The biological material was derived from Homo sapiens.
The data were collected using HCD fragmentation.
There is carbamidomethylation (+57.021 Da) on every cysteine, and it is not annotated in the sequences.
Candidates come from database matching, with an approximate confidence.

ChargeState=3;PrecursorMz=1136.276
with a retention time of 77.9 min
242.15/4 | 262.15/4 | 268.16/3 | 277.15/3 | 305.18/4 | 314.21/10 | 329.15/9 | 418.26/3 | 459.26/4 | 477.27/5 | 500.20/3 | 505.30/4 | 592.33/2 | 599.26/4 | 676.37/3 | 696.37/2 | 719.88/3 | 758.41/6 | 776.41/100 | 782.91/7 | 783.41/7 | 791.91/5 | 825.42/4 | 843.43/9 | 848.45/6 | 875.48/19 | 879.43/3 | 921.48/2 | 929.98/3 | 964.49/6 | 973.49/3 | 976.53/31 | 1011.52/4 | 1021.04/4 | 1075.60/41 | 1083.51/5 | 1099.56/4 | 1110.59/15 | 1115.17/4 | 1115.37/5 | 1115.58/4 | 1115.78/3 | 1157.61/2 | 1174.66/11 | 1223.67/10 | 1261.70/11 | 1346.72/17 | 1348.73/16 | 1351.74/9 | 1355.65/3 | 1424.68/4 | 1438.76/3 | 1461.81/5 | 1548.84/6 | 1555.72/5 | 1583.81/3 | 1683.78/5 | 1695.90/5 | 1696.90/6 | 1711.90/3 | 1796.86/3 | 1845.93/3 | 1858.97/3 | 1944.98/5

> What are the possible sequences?
1. LTSGVHTFPAVLQSSGLYSLSSVVTVPSSSLGTK (0.99)

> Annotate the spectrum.
242.15: int. LQ, 268.16: int. PAV, 277.15: int. LY, 305.18: y3, 418.26: y4, 477.27: int. LYSL, 505.30: y5, 592.33: y6, 676.37: b13++, 696.37: b7, 719.88: b14++, 758.41: y8-H2O, 776.41: y8, 782.91: b16-H2O++, 783.41: b16-H2O++ M+1, 791.91: b16++, 825.42: b8-H2O, 843.43: b8, 848.45: b17++, 875.48: y9, 929.98: b18++, 964.49: b19-H2O++, 976.53: y10, 1011.52: b10, 1021.04: b20-H2O++, 1075.60: y11, 1110.59: b11, 1157.61: b23-H2O++, 1174.66: y12, 1223.67: b12, 1261.70: y13, 1348.73: y14, 1351.74: b13, 1438.76: b14, 1461.81: y15, 1548.84: y16, 1695.90: b17, 1696.90: b17 M+1, 1711.90: y17, 1858.97: b18

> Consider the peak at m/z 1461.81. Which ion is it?
The identity of the m/z 1461.81 peak is y15: the last 15 residues (LSSVVTVPSSSLGTK), charge 1+.

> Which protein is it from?
Immunoglobulin heavy constant gamma 4 (IGHG4, P01861), residues 46 to 79.

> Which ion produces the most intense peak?
The peak at m/z 776.41 is assigned to y8, which represents the last 8 residues (PSSSLGTK), charge 1+.

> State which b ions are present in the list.
b7, b8, b10, b11, b12, b13, b14, b16, b17 and b18.